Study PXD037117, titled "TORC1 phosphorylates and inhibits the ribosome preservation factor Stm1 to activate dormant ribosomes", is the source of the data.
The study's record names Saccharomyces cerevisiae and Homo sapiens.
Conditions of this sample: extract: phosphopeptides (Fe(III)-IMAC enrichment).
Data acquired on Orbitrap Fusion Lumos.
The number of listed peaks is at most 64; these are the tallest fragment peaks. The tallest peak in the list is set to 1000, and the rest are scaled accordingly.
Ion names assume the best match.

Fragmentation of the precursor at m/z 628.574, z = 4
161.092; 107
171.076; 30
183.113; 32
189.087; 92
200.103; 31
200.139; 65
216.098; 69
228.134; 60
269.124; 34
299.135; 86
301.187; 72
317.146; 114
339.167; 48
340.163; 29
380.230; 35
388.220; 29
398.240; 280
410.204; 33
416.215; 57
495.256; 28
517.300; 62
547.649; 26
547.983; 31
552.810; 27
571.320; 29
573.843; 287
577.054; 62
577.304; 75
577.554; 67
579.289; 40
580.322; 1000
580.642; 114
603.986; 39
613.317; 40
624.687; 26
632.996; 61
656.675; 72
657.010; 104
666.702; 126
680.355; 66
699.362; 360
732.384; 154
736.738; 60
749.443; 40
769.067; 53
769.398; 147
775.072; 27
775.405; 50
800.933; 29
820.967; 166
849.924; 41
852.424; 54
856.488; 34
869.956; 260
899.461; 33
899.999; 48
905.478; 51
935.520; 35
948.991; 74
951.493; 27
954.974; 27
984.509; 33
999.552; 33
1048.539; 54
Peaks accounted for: nothing assigned
Interpretation: no peptide assigned